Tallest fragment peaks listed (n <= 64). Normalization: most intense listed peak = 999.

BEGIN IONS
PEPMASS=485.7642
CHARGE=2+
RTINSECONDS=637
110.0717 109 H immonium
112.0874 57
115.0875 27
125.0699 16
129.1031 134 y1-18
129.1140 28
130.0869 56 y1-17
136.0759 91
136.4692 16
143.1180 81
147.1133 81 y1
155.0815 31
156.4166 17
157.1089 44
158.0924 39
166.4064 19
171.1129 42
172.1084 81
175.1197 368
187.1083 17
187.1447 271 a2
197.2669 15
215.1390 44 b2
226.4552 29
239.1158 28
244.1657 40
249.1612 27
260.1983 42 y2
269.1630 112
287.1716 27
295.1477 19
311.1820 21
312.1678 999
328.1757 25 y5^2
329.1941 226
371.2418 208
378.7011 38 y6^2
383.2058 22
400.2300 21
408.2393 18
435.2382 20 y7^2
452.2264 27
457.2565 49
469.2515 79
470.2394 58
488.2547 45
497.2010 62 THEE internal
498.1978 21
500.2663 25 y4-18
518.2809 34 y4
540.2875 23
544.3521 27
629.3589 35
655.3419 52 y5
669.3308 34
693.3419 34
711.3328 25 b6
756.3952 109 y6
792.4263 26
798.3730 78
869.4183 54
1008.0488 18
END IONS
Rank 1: TLTHEEIK (secure, 99%)
Modifications: none | Molecular formula: C42H71N11O15 | Matched intensity: 25% | Cleavages seen: 6 of 7 | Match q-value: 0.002

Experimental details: Cleavage enzyme: trypsin. Tandem mass spectra were obtained by HCD.